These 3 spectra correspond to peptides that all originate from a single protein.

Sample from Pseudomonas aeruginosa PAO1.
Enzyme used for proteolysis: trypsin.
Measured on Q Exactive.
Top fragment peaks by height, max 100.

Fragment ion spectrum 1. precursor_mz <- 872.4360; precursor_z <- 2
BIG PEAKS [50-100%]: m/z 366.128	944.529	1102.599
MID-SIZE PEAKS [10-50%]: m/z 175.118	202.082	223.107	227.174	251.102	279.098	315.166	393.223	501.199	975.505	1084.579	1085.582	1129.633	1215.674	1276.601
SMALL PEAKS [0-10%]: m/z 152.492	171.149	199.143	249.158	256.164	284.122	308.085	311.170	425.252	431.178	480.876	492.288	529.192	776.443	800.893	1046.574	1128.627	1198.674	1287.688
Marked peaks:
  175.118 y1 +R
  393.223 y3 +AF
  492.288 y4 +V
  776.443 y7 +NGL
  944.529 y9 +PA
  1102.599 y11 +GT
  1215.674 y12 +L
  251.102 b2 +SY
  366.128 b3 +D
  529.192 b4 +Y
  1084.579 y11-18
  223.107 a2
  501.199 a4
  279.098 YD internal
  1085.582 y11-18+i
Leading candidate: SYDYLGTPANGLVAFR (0.99)

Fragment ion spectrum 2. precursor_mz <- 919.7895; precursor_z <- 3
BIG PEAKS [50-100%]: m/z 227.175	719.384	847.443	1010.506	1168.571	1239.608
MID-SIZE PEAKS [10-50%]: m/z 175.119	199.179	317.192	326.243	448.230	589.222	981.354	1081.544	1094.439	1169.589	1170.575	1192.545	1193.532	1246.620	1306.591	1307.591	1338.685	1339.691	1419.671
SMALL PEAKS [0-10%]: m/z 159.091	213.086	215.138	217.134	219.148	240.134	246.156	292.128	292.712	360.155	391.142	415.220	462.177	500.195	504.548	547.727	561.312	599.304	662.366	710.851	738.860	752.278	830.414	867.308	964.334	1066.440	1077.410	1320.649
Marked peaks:
  175.119 y1 +R
  246.156 y2 +A
  317.192 y3 +A
  448.230 y4 +M
  561.312 y5 +L
  662.366 y6 +T
  719.384 y7 +G
  847.443 y8 +Q
  1010.506 y9 +Y
  1081.544 y10 +A
  1168.571 y11 +S
  1239.608 y12 +A
  1338.685 y13 +V
  227.175 b2 +LL
  326.243 b3 +V
  1192.545 b10
  1306.591 b11 +N
  1419.671 b12 +I
  830.414 y8-17
  415.220 y8-18^2
  199.179 a2
  215.138 TL internal
  292.128 YQ internal
  360.155 PFD internal
  589.222 PFDND internal
  1307.591 b11+i
  1339.691 y13+i
Leading candidate: LLVPFDNDYDNIVASAYQGTLMAAR (0.99)

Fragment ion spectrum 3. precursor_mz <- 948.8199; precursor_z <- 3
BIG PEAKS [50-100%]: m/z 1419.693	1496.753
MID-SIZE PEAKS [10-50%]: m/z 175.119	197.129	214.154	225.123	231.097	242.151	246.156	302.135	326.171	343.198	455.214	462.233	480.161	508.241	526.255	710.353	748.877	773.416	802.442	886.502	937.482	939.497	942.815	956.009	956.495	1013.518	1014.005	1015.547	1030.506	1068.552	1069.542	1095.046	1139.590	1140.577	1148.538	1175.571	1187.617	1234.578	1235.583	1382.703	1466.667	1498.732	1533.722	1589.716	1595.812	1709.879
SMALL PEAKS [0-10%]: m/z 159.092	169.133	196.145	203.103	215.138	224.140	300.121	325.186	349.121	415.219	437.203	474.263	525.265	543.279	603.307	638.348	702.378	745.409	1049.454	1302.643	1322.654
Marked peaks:
  175.119 y1 +R
  462.233 y4 +SAE
  802.442 y8
  939.497 y9 +H
  1068.552 y10 +E
  1139.590 y11 +A
  1382.703 y14 +GSV
  1496.753 y15 +N
  748.877 y15^2
  1595.812 y16 +V
  956.009 y19^2 +TTL
  1013.518 y20^2 +D
  1095.046 y21^2 +Y
  242.151 b2 +QL
  343.198 b3 +T
  543.279 b5 +EA
  224.140 b2-18
  225.123 b2-17
  325.186 b3-18
  326.171 b3-17
  455.214 b4-17
  525.265 b5-18
  526.255 b5-17
  638.348 b6-18
  214.154 a2
  942.815 p-18^3
  197.129 LT-18 internal
  203.103 TT internal
  215.138 LT internal
  231.097 TE internal
  302.135 TEA internal
  415.219 LTEA internal
Leading candidate: QLTEALYDTTLVNGSVAEHGGLISAER (0.99)

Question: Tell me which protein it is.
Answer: WG repeat-containing protein (PA3716, Q9HXS5).

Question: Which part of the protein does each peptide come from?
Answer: LLVPFDNDYDNIVASAYQGTLMAAR (67-91), QLTEALYDTTLVNGSVAEHGGLISAER (174-200), SYDYLGTPANGLVAFR (254-269).

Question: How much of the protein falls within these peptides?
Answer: 68 of the 568 residues, or 12%.